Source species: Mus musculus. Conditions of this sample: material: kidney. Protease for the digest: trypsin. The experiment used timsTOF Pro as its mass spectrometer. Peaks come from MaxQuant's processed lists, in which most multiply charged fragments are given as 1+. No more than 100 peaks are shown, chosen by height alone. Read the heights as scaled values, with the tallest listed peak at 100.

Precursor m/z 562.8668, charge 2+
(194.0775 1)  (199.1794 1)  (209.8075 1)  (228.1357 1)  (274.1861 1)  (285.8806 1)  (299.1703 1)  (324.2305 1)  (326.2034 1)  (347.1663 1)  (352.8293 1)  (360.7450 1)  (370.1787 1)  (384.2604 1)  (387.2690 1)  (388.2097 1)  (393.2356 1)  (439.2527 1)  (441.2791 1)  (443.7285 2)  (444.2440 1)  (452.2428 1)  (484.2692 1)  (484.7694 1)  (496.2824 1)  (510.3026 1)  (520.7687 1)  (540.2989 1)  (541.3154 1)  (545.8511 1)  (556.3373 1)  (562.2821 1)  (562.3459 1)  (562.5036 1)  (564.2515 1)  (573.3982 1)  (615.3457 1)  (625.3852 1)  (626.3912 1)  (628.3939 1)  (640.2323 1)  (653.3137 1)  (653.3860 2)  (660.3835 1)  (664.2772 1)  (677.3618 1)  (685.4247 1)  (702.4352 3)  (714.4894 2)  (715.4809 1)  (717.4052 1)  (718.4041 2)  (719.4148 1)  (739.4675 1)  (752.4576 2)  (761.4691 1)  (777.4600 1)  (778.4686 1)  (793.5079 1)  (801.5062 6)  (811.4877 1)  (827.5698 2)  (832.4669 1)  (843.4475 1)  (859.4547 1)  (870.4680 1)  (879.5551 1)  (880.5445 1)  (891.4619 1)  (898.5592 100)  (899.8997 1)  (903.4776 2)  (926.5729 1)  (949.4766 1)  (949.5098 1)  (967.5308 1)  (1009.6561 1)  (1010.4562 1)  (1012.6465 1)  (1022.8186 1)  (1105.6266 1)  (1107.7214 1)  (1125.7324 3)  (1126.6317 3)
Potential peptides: {"IIPVEK(hib)LVK": "very weak", "IIPVEKLVK(hib)": "very weak"}
Precursor neutral mass: 1123.719 Da
Annotation under the best match: 573.3982: y4; 702.4352: y5; 801.5062: y6; 898.5592: y7; 324.2305: b3; 879.5551: b7; 685.4247: y5-NH3; 880.5445: y7-H2O; 441.2791: y7-NH3++; 199.1794: a2; 439.2527: internal IPVE; 540.2989: internal PVEK(hib); 556.3373: internal VEK(hib)L; 653.3860: internal PVEK(hib)L; 752.4576: internal PVEK(hib)LV